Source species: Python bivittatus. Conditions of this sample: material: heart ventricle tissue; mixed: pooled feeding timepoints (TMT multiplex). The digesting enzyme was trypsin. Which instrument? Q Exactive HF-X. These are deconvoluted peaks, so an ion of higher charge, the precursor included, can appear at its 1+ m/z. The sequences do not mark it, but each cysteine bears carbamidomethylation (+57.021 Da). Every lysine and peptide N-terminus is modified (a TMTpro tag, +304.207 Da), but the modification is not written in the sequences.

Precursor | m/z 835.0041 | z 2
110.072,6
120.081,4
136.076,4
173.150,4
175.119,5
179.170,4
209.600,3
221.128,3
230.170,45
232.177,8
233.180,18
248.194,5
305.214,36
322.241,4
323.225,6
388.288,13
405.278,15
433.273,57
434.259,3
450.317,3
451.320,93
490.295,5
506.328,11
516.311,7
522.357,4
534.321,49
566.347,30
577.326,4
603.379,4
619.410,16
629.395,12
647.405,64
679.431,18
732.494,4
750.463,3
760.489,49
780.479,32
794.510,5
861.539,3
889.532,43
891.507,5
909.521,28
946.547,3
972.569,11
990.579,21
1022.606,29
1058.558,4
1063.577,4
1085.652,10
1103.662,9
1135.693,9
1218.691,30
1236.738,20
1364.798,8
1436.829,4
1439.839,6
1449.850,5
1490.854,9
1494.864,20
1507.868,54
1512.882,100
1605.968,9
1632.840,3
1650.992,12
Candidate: QTIIETLDK (99%)
Modified residues: only the fixed ones | Chemical formula: C62[13C]14H131N13[15N]4O23 | Monoisotopic mass: 1667.9955 Da | Protein: Exocyst complex component 3 (EXOC3, A0A9F2QWU0) | Position in protein: 589-597 | Species: Python bivittatus
What each peak is: 305.214 intact tag, 405.278 a1, 433.273 b1, 451.320 y1, 506.328 a2, 516.311 b2-H2O, 534.321 b2, 566.347 y2, 619.410 a3, 629.395 b3-H2O, 647.405 b3, 679.431 y3, 732.494 a4, 760.489 b4, 780.479 y4, 861.539 a5, 889.532 b5, 891.507 y5-H2O, 909.521 y5, 972.569 b6-H2O, 990.579 b6, 1022.606 y6, 1085.652 b7-H2O, 1103.662 b7, 1135.693 y7, 1218.691 b8, 1236.738 y8